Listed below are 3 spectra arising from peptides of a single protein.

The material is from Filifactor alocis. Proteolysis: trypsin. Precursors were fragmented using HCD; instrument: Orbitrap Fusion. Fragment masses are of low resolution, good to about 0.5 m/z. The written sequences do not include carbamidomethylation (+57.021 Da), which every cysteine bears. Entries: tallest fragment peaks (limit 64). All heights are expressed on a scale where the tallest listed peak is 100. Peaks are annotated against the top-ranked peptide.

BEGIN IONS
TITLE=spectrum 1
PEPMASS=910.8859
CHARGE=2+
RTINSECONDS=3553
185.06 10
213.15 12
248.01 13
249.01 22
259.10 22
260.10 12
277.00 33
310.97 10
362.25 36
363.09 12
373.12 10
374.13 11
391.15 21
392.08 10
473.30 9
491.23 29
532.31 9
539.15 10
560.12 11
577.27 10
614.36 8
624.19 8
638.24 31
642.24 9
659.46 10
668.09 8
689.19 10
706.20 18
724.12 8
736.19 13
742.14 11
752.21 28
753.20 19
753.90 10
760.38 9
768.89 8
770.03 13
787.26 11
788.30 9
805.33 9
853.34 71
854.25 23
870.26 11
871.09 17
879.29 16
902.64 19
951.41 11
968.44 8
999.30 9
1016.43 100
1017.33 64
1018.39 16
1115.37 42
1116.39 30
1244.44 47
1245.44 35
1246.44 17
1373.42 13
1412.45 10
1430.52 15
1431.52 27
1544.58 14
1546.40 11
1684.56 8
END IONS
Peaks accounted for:
- y2, 248.01
- y3, 362.25
- y4, 491.23
- y5, 638.24
- y6, 752.21
- y7, 853.34
- y8, 1016.43
- y9, 1115.37
- y10, 1244.44
- y11, 1373.42
- y12, 1430.52
- y13, 1544.58
- b2, 277.00
- b3, 391.15
- b5, 577.27
- b6, 706.20
- b7, 805.33
- b8, 968.44
- y8-NH3, 999.30
- b2-H2O, 259.10
- b3-H2O, 373.12
- b3-NH3, 374.13
- b5-NH3, 560.12
- b6-NH3, 689.19
- b7-H2O, 787.26
- b8-NH3, 951.41
- a2, 249.01
- a12, 1431.52
- parent-NH3^2, 902.64
- y7+i, 854.25
- y8+i, 1017.33
- y9+i, 1116.39
- y10+i, 1245.44
ID: M[Oxidation]ENGEEVYTNFENTK [secure, 99%]

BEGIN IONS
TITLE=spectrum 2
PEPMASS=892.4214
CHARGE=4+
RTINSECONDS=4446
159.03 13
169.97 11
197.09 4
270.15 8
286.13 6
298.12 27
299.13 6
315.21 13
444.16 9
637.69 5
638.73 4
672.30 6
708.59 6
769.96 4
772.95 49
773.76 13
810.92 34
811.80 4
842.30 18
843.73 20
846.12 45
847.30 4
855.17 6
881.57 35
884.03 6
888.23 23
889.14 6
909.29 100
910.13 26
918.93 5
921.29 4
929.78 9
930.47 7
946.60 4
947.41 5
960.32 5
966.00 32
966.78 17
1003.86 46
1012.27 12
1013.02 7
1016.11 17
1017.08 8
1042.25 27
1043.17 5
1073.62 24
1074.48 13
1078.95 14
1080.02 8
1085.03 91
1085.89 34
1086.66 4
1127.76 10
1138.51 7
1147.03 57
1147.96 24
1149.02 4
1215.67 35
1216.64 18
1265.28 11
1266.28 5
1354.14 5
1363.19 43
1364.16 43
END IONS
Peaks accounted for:
- y11^2, 708.59
- y12^2, 772.95
- y15^2, 929.78
- y17^2, 1016.11
- y18^2, 1073.62
- y19^2, 1147.03
- y20^2, 1215.67
- y20^3, 810.92
- y21^2, 1265.28
- y21^3, 843.73
- y23^2, 1363.19
- y23^3, 909.29
- y25^3, 966.00
- y26^3, 1003.86
- y27^3, 1042.25
- y28^3, 1085.03
- y29^3, 1127.76
- b2, 315.21
- b3, 444.16
- b5, 672.30
- b7, 842.30
- b15^2, 855.17
- b16^2, 918.93
- b18^2, 1012.27
- y23-H2O^2, 1354.14
- b2-NH3, 298.12
- b15-H2O^2, 846.12
- parent-H2O^4, 888.23
- imm. W, 159.03
ID: WKEDLGIPVVHFDGDQADERNFSTEQYNTR [secure, 99%]

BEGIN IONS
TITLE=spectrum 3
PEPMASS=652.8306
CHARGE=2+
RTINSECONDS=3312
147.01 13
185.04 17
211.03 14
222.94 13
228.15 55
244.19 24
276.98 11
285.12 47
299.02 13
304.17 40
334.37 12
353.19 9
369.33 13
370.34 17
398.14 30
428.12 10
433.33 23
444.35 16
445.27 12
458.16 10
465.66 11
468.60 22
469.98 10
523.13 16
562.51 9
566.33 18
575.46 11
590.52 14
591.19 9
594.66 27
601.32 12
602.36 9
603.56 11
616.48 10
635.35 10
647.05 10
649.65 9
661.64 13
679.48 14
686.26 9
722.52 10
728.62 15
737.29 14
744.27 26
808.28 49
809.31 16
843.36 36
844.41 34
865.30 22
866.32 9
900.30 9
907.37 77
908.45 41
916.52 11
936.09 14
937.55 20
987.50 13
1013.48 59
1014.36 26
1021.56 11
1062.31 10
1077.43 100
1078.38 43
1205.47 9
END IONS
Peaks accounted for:
- y2, 304.17
- y4, 566.33
- y5, 679.48
- y6, 808.28
- y7, 907.37
- y9, 1077.43
- y10, 1205.47
- b2, 228.15
- b3, 285.12
- b4, 398.14
- b2-NH3, 211.03
- y6+i, 809.31
- y7+i, 908.45
- y9+i, 1078.38
ID: VQGLVEIM[Oxidation]DER [secure, 99%]

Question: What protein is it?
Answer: R-phenyllactate dehydratase, medium subunit (fldB, D6GTN5).

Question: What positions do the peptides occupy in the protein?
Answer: WKEDLGIPVVHFDGDQADERNFSTEQYNTR (373-402), VQGLVEIMDER (403-413), MENGEEVYTNFENTK (418-432).

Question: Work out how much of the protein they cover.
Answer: 56 of its 442 residues (13%).